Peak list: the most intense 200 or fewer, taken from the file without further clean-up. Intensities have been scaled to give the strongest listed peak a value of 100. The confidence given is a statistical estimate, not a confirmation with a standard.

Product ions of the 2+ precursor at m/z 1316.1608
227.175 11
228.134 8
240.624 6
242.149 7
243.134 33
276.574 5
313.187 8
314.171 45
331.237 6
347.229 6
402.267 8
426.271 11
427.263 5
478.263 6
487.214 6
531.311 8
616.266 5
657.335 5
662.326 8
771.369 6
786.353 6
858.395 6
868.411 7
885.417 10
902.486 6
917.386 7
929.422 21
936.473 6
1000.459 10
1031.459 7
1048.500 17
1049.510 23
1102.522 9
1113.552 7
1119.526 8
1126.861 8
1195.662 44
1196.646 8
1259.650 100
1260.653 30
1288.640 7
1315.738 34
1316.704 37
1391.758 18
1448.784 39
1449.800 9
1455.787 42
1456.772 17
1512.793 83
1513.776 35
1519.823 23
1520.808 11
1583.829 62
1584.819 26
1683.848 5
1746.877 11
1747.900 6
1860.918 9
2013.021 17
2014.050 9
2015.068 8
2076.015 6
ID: LEAIETNNYAGPVPIM[Oxidation]EEIEAAIK (99%)
Chemical formula: C116H187N27O40S; Calculated monoisotopic mass: 2630.3149 Da; Intensity explained: 57%; Bonds covered: 16 of 23; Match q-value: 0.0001; Observed mass: 2630.307 Da; Residues the ladder does not order: L1-E2, P12-V13, P14-I15, E17-I19, A22-K24
Fragment matches: 1259.650: y11, 1512.793: y14, 1583.829: y15, 314.171: b3, 1455.787: y13, 1448.784: y14-CH4SO, 243.134: b2, 1260.653: y11 iso1, 1519.823: y15-CH4SO, 1049.510: y9, 1048.500: b9, 1746.877: y16, 885.417: b8, 1102.522: b10-NH3, 1860.918: y17, 531.311: y5, 402.267: y4, 1119.526: b10, 868.411: b8-NH3, 1031.459: b9-NH3, 2076.015: y19, 902.486: y8, 331.237: y3, 616.266: internal-PIM[Oxidation]EE, 427.263: b4, 657.335: b6

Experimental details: Sample source (organism): Taeniopygia guttata. Cleavage enzyme: trypsin. Which instrument and fragmentation? Q Exactive and HCD.